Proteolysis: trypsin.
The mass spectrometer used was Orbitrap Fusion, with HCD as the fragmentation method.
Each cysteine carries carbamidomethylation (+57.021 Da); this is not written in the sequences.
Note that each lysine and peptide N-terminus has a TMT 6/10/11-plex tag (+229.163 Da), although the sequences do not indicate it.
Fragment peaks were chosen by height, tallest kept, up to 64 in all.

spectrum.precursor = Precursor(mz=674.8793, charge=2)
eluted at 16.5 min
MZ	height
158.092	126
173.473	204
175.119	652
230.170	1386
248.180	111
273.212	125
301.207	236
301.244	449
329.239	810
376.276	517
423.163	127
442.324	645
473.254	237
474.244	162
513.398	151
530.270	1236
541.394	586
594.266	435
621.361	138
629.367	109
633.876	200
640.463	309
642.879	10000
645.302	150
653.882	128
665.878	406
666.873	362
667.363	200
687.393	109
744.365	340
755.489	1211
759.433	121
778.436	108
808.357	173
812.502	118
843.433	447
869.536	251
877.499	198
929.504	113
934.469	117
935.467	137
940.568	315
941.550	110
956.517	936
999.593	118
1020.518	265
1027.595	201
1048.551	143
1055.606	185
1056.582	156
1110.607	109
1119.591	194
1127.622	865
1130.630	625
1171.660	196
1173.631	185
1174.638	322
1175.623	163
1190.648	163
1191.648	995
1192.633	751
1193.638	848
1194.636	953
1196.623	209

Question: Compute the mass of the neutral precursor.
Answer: It comes to 1347.744 Da, via (m/z − 1.00728) × 2.

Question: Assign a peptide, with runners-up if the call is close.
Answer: VLVVDGGASM(ox)R
Estimated confidence: firm

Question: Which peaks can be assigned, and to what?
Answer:
158.09  y1-NH3
175.12  y1
230.17  tag ion
301.24  a1
329.24  b1
442.32  b2
513.40  a3
530.27  y6-CH4SO
541.39  b3
594.27  y6
640.46  b4
642.88  parent-CH4SO^2
665.88  parent-H2O^2
744.37  y8-CH4SO
755.49  b5
808.36  y8
812.50  b6
843.43  y9-CH4SO
869.54  b7
940.57  b8
956.52  y10-CH4SO
1020.52  y10
1027.60  b9
1174.64  b10

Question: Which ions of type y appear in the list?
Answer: y1, y6, y8 and y10.